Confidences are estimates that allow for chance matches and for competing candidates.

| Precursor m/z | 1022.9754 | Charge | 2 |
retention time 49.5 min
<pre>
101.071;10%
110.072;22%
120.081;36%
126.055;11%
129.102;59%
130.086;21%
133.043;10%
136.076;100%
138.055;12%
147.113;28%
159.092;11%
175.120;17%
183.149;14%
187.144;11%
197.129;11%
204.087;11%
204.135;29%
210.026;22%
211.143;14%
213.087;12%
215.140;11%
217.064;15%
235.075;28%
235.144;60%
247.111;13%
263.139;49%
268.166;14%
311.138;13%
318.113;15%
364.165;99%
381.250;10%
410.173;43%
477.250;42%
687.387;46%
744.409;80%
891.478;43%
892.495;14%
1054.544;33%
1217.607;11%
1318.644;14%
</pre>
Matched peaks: 147.113 (y1+ +K) | 204.135 (y2+ +G) | 364.165 (y3+ +C(cam)) | 477.250 (y4+ +L) | 687.387 (y6+ +PL) | 744.409 (y7+ +G) | 891.478 (y8+ +F) | 1054.544 (y9+ +Y) | 1217.607 (y10+ +Y) | 1318.644 (y11+ +T) | 263.139 (b2+ +YV) | 410.173 (b3+ +M(ox)) | 129.102 (y1-H2O+) | 130.086 (y1-NH3+) | 235.144 (a2+) | 183.149 (internal PL-CO) | 211.143 (internal PL) | 217.064 (internal M(ox)S-H2O) | 235.075 (internal M(ox)S) | 247.111 (internal VM(ox)) | 268.166 (internal GPL) | 311.138 (internal YF) | 381.250 (internal GPLL) | 120.081 (imm(F)) | 133.043 (imm(C(cam))) | 136.076 (imm(Y))
Proposed sequence: YVM(ox)STETYYFGPLLC(cam)GK
Confidence: secure
Next best: none close
Mods: oxidation on M3 and carbamidomethylation on C15; Molecular formula: C94H137N19O28S2; Monoisotopic mass: 2043.9322 Da; Precursor mass error: +2.0 ppm; Explained intensity: 83%; Residues whose order the peaks leave open: Y1-V2, S4-E6, P12-L13

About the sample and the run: The sample was taken from Homo sapiens. Experimental condition: material: ejaculated spermatozoa. Protein digestion was performed with trypsin. Fragmented by HCD.